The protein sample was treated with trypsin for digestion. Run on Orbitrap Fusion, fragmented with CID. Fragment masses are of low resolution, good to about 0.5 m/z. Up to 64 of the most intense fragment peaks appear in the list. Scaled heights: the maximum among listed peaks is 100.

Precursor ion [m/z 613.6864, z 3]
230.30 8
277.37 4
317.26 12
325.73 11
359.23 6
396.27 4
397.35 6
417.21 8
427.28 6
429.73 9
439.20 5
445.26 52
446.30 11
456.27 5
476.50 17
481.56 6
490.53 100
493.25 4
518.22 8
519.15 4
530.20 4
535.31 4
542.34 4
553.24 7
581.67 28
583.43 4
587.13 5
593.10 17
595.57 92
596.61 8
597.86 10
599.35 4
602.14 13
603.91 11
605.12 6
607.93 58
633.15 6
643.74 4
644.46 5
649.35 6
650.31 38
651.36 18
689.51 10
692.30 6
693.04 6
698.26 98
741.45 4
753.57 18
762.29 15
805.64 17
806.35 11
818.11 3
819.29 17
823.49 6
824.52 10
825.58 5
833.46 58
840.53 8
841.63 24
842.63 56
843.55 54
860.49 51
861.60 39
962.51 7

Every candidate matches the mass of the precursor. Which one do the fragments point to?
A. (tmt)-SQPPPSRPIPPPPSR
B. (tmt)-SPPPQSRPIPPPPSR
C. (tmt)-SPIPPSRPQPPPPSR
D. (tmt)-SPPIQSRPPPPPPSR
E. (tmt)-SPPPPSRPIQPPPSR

Answer: A, (tmt)-SQPPPSRPIPPPPSR.

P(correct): 0.99
Assigned peaks: 317.26 -> b(1), 325.73 -> y(6)++, 359.23 -> y(3), 417.21 -> a(2), 439.20 -> y(4)-NH3, 445.26 -> b(2), 446.30 -> b(2) isotope, 456.27 -> y(4), 490.53 -> b(7)++, 535.31 -> y(5)-H2O, 542.34 -> b(3), 553.24 -> y(5), 595.57 -> b(9)++, 607.93 -> parent-H2O+++, 649.35 -> y(12)++, 650.31 -> y(6), 651.36 -> y(6) isotope, 698.26 -> y(13)++, 762.29 -> y(14)++, 806.35 -> b(6)-NH3, 823.49 -> b(6), 833.46 -> b(14)++, 860.49 -> y(8)